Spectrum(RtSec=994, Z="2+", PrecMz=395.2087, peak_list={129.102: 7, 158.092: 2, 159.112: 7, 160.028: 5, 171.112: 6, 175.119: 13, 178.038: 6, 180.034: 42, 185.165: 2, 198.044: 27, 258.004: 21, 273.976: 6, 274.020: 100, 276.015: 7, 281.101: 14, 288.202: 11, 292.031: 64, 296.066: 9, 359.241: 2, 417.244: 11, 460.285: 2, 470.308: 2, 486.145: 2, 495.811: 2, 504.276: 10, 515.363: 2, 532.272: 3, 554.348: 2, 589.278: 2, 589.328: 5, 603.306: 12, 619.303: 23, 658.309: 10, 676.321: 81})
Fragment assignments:
175.119 → y1+
288.202 → y2+
417.244 → y3+
532.272 → y4+
619.303 → y5+
676.321 → y6+
171.112 → b2+
158.092 → y1-NH3+
658.309 → y6-H2O+
Call: IGSDELR, 0.99
PTMs: none
Formula: C32H56N10O13
Error: +0.0 ppm
Intensity explained: 31%
Bonds covered: 6 of 6
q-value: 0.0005
Source protein: WD40 repeat protein (SS50377_12331, V6LV98)
Position in protein: 844-850
Species: Spironucleus salmonicida
Measured neutral mass: 788.403 Da
Residues whose order the peaks leave open: none

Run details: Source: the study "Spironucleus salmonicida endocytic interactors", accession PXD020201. Sample: Spironucleus salmonicida. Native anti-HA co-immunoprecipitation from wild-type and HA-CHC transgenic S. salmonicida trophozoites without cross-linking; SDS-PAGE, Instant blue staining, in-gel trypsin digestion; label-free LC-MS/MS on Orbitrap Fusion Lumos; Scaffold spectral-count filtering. Experimental condition: extract: native anti-HA co-immunoprecipitation eluate. Proteolysis was carried out with trypsin. Which instrument? Orbitrap Fusion Lumos.